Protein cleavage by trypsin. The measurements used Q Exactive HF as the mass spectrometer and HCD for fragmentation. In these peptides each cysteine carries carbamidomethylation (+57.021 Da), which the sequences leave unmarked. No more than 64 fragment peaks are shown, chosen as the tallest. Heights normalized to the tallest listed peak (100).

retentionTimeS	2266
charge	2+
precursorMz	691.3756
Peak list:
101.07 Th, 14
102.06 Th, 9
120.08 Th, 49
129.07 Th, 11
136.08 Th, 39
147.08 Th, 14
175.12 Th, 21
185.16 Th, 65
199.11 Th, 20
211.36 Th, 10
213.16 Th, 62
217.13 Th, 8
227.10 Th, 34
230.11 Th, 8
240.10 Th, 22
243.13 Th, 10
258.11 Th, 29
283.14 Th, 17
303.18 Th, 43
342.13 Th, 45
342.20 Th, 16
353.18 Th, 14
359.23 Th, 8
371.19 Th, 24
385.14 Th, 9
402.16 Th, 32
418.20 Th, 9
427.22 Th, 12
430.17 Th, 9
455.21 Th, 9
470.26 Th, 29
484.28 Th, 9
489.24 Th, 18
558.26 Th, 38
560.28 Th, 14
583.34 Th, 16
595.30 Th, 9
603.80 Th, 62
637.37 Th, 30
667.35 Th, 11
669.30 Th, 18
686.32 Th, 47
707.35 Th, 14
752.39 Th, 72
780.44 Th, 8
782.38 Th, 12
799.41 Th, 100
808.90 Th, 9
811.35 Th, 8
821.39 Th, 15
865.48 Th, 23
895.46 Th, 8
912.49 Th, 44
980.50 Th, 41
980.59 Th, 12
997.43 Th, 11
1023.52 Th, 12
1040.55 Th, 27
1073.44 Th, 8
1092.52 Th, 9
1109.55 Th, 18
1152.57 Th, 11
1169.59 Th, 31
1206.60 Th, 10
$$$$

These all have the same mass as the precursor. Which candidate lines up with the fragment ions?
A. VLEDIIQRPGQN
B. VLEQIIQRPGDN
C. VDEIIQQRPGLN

Select B (VLEQIIQRPGDN). Match counts for b and y ions: 5 for A, 12 for B and 0 for C.

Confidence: high
What each peak is:
- imm. Q, 101.07
- imm. E, 102.06
- a(2), 185.16
- b(2), 213.16
- b(3), 342.20
- int(LEQ-H2O), 353.18
- int(LEQ), 371.19
- y(4)-NH3, 385.14
- y(4), 402.16
- b(4), 470.26
- int(LEQI), 484.28
- y(5), 558.26
- b(5), 583.34
- y(6)-NH3, 669.30
- y(6), 686.32
- y(7)-NH3, 782.38
- y(7), 799.41
- y(8)-NH3, 895.46
- y(8), 912.49
- b(8), 980.59
- y(9)-NH3, 1023.52
- y(9), 1040.55
- y(10)-NH3, 1152.57
- y(10), 1169.59